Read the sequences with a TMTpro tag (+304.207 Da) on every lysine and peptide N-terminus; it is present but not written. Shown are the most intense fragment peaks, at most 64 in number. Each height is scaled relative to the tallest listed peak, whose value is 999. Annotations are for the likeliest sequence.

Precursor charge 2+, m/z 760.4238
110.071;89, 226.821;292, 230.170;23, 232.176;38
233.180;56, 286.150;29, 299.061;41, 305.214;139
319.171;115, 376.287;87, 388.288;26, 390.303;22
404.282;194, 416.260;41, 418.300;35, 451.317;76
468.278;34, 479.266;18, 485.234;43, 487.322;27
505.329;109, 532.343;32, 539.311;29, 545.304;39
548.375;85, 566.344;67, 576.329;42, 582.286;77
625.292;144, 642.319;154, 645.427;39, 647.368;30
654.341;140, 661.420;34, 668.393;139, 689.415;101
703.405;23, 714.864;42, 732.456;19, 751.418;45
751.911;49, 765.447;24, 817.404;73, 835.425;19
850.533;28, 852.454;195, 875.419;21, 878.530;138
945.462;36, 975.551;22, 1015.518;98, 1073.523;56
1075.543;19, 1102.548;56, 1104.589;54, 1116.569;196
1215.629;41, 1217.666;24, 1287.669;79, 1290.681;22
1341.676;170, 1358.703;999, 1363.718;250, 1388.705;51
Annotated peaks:
* 416.260 = y3+
* 545.304 = y4+
* 875.419 = y7+
* 1102.548 = y9+
* 418.300 = b1+
* 532.343 = b2+
* 645.427 = b3+
* 975.551 = b6+
* 1104.589 = b7+
* 1217.666 = b8+
* 286.150 = y2-NH3+
* 390.303 = a1+
* 751.418 = precursor-H2O++
* 751.911 = precursor-NH3++
* 305.214 = whole tag
Potential peptides:
  LNLNSEELQR [high]
Calculated monoisotopic mass: 1518.8327 Da
Precursor mass error: +0.3 ppm
Explained intensity: 12%
Bonds covered: 6 of 9
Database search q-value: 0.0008
Precursor neutral mass: 1518.833 Da
Order taken from the database: N4-E6, Q9-R10
Apparently also in the isolation window: YADYQQIQFNHDK (3+), giving y1+ 451.317, b2+ 539.311, y2+ 566.344, b3+ 654.341, y3+ 703.405, b4+ 817.404, b5+ 945.462, b6+ 1073.523

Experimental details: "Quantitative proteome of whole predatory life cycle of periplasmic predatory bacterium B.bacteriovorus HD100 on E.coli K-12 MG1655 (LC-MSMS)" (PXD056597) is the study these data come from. The sample under study is from Bdellovibrio bacteriovorus HD100. Conditions of this sample: strain: HD100 and K-12 MG1655; material: cell pellet; genotype: wild type; medium: Ca/HEPES buffer. The peptides come from proteins digested with trypsin. What were the spectra measured on? Orbitrap Fusion Lumos.